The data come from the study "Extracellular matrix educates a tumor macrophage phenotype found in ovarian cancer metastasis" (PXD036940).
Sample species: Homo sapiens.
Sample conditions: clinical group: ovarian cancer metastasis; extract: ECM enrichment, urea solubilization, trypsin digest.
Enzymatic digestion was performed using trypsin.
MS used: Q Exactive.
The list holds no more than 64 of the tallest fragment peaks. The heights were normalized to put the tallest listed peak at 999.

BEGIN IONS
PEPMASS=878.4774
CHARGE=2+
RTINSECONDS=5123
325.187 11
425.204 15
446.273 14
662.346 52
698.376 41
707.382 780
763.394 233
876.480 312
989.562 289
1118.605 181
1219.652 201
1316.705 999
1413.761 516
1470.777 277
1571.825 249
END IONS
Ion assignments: b4-H2O = 325.19 | internal PPTE = 425.20 | y4 = 446.27 | y6 = 662.35 | y13-H2O++ = 698.38 | y13++ = 707.38 | y7 = 763.39 | y8 = 876.48 | y9 = 989.56 | y10 = 1118.61 | y11 = 1219.65 | y12 = 1316.71 | y13 = 1413.76 | y14 = 1470.78 | y15 = 1571.83
Putative peptide: AITGPPTELITSEVTAR 99%
Modified residues: none; Theoretical neutral mass: 1754.9414 Da; Precursor mass error: -0.7 ppm; Bonds covered: 11 of 16; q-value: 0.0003; Peptide ends: one end was not made by the enzyme